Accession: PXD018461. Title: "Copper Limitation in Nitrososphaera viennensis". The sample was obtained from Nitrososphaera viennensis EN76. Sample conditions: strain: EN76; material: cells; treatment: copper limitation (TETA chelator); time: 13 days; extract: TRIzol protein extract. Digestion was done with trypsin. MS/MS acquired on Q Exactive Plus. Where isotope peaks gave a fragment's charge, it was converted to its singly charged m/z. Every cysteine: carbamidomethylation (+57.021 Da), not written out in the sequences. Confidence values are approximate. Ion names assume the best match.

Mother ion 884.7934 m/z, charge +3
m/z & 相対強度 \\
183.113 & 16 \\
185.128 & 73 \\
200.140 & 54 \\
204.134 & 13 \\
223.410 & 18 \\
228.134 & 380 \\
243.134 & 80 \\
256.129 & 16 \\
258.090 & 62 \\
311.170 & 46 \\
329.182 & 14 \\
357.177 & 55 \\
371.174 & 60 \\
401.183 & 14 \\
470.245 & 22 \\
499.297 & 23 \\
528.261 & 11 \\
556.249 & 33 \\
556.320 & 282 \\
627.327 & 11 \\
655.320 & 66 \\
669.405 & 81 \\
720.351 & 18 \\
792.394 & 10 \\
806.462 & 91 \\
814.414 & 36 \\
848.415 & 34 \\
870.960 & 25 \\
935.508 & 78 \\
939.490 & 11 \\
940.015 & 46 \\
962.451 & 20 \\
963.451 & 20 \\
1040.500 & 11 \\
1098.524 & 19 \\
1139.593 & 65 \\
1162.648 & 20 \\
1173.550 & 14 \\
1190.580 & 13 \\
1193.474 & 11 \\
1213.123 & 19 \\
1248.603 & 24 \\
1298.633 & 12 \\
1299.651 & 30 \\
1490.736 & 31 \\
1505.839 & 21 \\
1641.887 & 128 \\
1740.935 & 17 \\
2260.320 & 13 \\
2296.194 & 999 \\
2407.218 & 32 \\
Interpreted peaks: 499.297 [y_5]; 556.320 [y_6]; 669.405 [y_7]; 806.462 [y_8]; 935.508 [y_9]; 1641.887 [y_15]; 1740.935 [y_16]; 2296.194 [y_21]; 1213.123 [y_22^2]; 228.134 [b_2]; 357.177 [b_3]; 1490.736 [b_13]; 1139.593 [y_21-H2O^2]; 2407.218 [y_22-H2O]; 200.140 [a_2]; 329.182 [a_3]; 243.134 [internal LE]; 256.129 [internal PGT]; 556.249 [internal PGTYH]; 655.320 [internal PGTYHV]
Candidates:
1. [Carbamyl]-ALEPGTYHVHTQLNIEHIGPGLGR (prob. 35%)